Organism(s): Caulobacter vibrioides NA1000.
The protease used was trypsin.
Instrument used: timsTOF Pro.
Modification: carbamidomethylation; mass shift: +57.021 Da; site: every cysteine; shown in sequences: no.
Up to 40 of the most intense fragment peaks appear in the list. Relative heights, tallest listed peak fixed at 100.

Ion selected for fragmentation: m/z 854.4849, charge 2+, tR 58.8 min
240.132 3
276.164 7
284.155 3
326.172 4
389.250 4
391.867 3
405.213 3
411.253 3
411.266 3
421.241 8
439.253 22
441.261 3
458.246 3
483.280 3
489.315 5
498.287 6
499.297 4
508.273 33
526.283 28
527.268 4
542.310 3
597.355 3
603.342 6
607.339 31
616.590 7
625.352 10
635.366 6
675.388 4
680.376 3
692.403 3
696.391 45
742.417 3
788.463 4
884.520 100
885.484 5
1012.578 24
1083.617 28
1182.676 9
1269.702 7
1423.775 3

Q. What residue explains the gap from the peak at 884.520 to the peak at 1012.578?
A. Here the gap is 128.058, a match for glutamine (Q) with its residue mass of 128.059.

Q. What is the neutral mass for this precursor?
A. It comes to 1706.955 Da, via (m/z − 1.00728) × 2.

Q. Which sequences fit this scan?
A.
1. [-17.0265]-QLTLSVAQPIADVITR | firm

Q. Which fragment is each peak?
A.
276.164  y2
326.172  b3
389.250  y3
421.241  b4-18
439.253  b4
498.287  y9-17^2+
508.273  b5-18
526.283  b5
542.310  y10^2+
597.355  a6
603.342  y5
607.339  b6-18
625.352  b6
635.366  y12^2+
696.391  b7
742.417  y14^2+
884.520  y8
1012.578  y9
1083.617  y10
1182.676  y11
1269.702  y12

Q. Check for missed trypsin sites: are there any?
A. It has none.

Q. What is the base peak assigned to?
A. m/z: 884.520 | Ion: y8 | Description: the last 8 residues (PIADVITR), charge 1+